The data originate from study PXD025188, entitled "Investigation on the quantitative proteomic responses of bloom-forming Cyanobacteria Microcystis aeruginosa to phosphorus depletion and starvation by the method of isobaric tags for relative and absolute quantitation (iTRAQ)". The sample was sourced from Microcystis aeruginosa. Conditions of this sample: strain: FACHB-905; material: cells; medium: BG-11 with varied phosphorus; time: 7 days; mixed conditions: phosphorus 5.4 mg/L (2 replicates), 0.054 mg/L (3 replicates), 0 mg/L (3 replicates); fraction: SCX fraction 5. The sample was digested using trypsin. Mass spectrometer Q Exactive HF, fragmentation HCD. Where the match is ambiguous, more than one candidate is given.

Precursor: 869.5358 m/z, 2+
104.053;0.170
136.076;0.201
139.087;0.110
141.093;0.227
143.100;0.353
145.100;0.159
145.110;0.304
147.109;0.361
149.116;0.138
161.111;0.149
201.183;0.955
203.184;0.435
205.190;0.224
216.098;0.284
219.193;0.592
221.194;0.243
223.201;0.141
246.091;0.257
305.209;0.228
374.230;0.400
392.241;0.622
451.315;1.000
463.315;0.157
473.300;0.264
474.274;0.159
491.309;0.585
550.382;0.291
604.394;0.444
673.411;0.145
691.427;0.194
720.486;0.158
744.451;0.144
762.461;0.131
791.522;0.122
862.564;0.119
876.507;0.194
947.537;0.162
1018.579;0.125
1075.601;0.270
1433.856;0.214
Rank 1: (itraq8)-SVISANAAGIVK(itraq8) - 99%
Mass error: -2.3 ppm
Backbone bonds with an ion: 11 of 11
Protein: Allophycocyanin beta subunit (apcB, B0JRU8)
Location: 42-53
Taxon: Microcystis aeruginosa
Neutral mass: 1737.057 Da
Specificity: one end was not made by the enzyme
Residues whose order the peaks leave open: none
Explained peaks:
* 451.315 = y1
* 392.241 = b1
* 491.309 = b2
* 604.394 = b3
* 550.382 = y2
* 1075.601 = b9
* 473.300 = b2-H2O
* 305.209 = whole tag
* 876.507 = b6
* 691.427 = b4
* 947.537 = b7
* 720.486 = y4
* 463.315 = a2
* 673.411 = b4-H2O
* 744.451 = b5-H2O
* 762.461 = b5
* 1018.579 = b8
* 791.522 = y5
* 862.564 = y6